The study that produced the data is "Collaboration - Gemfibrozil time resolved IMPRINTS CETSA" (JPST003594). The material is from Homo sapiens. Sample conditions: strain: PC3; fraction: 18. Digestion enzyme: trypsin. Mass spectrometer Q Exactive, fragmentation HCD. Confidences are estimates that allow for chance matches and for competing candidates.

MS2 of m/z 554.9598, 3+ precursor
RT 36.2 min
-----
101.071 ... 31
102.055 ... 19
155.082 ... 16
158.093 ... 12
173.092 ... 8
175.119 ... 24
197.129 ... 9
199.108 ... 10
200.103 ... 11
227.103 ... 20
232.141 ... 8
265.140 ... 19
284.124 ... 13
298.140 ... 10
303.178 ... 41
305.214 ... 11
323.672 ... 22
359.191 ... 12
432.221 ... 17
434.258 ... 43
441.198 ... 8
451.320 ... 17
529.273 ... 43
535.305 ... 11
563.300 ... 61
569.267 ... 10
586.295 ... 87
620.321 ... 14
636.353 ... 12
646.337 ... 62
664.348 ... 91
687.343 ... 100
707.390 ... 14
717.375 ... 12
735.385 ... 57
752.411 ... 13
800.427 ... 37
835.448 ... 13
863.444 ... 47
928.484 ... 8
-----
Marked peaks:
| m/z | ion |
|---|---|
| 175.119 | y1 |
| 232.141 | y2 |
| 303.178 | y3 |
| 432.221 | y4 |
| 529.273 | y5 |
| 265.140 | y5++ |
| 586.295 | y6 |
| 687.343 | y7 |
| 800.427 | y8 |
| 928.484 | y9 |
| 434.258 | b1 |
| 563.300 | b2 |
| 664.348 | b3 |
| 735.385 | b4 |
| 863.444 | b5 |
| 158.093 | y1-NH3 |
| 569.267 | y6-NH3 |
| 646.337 | b3-H2O |
| 717.375 | b4-H2O |
| 535.305 | a2 |
| 636.353 | a3 |
| 707.390 | a4 |
| 835.448 | a5 |
| 155.082 | int GP |
| 173.092 | int TA |
| 199.108 | int PE-CO |
| 200.103 | int AQ |
| 227.103 | int PE |
| 284.124 | int GPE |
| 298.140 | int PEA |
| 101.071 | Q immonium |
| 102.055 | E immonium |
| 305.214 | tag ion |
Peptide: [TMTpro]-EETAQLTGPEAGR
Confidence in the match: 0.99
Elemental formula: C63[13C]7H116N18[15N]2O26
Monoisotopic mass: 1661.8545 Da
Matched intensity: 91%
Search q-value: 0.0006
From protein: Protein PRRC2A (PRRC2A, P48634)
Position in protein: 888-900
Organism: Homo sapiens
Order taken from the database: none